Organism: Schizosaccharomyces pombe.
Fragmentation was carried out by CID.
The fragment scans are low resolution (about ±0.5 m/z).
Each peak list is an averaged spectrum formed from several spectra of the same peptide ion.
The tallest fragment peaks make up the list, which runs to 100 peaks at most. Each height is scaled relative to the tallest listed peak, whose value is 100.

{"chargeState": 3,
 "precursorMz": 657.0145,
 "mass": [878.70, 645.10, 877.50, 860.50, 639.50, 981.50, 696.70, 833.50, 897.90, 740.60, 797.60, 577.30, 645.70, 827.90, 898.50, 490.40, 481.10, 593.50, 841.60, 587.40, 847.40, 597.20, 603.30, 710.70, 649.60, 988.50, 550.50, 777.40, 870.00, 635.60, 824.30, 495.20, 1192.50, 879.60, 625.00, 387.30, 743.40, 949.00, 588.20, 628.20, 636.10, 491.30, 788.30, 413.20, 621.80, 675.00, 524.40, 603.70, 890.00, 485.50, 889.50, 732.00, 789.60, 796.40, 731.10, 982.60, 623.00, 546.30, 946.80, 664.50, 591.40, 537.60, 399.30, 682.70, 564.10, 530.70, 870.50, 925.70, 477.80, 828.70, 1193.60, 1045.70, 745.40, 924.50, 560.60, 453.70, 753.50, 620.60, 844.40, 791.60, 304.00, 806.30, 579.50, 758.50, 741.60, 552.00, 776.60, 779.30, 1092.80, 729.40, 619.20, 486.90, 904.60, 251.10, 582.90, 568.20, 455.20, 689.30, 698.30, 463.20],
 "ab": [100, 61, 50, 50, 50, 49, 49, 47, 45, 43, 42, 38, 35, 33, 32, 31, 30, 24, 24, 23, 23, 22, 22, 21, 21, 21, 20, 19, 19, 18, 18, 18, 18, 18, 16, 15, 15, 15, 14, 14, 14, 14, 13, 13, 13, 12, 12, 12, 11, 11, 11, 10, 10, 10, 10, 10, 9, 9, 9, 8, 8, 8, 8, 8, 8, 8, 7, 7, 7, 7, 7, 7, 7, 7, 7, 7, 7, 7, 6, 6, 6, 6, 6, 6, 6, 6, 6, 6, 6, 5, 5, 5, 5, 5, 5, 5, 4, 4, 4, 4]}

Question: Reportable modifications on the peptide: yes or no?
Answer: No.

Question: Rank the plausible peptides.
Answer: NVTNPLHLVGFLSSWER
ID confidence: 0.99
Alternative assignments: none close

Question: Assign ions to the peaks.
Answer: 490.40 -> y3, 495.20 -> b9²⁺, 577.30 -> y4, 597.20 -> b11²⁺ or y10²⁺, 639.50 -> b6, 664.50 -> y5, 740.60 -> b14²⁺, 758.50 -> b7-H2O, 776.60 -> b7, 777.40 -> y6, 827.90 -> y14²⁺, 833.50 -> b15²⁺, 878.70 -> y15²⁺, 889.50 -> b8, 897.90 -> b16²⁺, 924.50 -> y7, 981.50 -> y8, 982.60 -> y8 M+1, 988.50 -> b9, 1045.70 -> b10

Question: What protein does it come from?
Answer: Succinate dehydrogenase assembly factor 3, mitochondrial (SPBP23A10.03c, Q9P7Y2), residues 53 to 69.

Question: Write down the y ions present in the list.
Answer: y3, y4, y5, y6, y7, y8, y14 and y15.

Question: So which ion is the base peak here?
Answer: The peak at m/z 878.70 is assigned to y15²⁺, which represents the last 15 residues (TNPLHLVGFLSSWER), charge 2+.

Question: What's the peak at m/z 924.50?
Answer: m/z 924.50 is due to y7, that is, the last 7 residues (FLSSWER), charge 1+.